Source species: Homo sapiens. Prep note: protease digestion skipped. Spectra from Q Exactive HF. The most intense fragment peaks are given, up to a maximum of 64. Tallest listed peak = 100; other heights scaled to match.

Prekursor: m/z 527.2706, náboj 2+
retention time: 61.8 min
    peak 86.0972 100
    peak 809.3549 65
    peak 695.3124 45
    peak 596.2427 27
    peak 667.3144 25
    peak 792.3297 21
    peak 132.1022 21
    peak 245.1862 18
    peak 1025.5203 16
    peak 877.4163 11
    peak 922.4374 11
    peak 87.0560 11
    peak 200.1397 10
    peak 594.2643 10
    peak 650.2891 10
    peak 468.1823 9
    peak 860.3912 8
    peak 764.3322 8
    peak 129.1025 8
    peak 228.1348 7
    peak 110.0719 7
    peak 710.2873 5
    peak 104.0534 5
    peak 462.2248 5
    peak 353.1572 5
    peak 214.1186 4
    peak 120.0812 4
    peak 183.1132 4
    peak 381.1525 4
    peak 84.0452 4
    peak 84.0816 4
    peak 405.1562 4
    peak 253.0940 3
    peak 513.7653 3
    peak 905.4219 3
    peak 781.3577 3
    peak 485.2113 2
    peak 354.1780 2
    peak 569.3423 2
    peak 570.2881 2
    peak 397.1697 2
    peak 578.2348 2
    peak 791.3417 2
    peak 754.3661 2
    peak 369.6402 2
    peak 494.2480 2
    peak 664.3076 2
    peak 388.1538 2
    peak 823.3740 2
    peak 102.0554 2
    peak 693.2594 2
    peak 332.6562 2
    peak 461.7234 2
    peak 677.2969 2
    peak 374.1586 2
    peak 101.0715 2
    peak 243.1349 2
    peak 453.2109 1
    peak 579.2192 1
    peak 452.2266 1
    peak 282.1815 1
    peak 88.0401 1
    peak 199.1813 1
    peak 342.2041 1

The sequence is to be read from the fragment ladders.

The precursor ion (m/z 527.2706, charge 2+) has a neutral mass of 1052.527 Da.

Stepping through the b ions from the N-terminus, beginning from a proton (1.007):
b(n) 353.1572: +352.1499 = unidentified residues
b(n) 468.1823: +115.0251 = D
b(n) 596.2427: +128.0604 = Q
b(n) 695.3124: +99.0697 = V
b(n) 809.3549: +114.0425 = N
b(n) 922.4374: +113.0825 = L/I
Delta mass, final b ion to full peptide (MH+ minus water): 113.09 = L/I

So far the sequence reads {352.1499}DQVNLL, with masses in place of the unread parts. Each L may be isoleucine.

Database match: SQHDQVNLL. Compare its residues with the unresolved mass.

The gap of 352.1499 is SQH, calculated 352.150.
Calculated mass 1052.525 Da; observed 1052.527 Da.

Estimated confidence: very strong
Ion assignments: {"immonium Q-NH3": 84.05, "immonium L/I": 86.10, "immonium N": 87.06, "immonium D": 88.04, "immonium Q": 101.07, "immonium H": 110.07, "y1+": 132.10, "int QV-CO": 200.14, "int VN": 214.12, "int QV": 228.13, "y2+": 245.19, "int HD": 253.09, "y3-NH3+": 342.20, "b3+": 353.16, "int QHD": 381.15, "b8-NH3++": 453.21, "b8++": 461.72, "b4+": 468.18, "b5-H2O+": 578.23, "b5-NH3+": 579.22, "b5+": 596.24, "a6+": 667.31, "b6-H2O+": 677.30, "b6+": 695.31, "a7+": 781.36, "b7-H2O+": 791.34, "b7-NH3+": 792.33, "b7+": 809.35, "b8+": 922.44}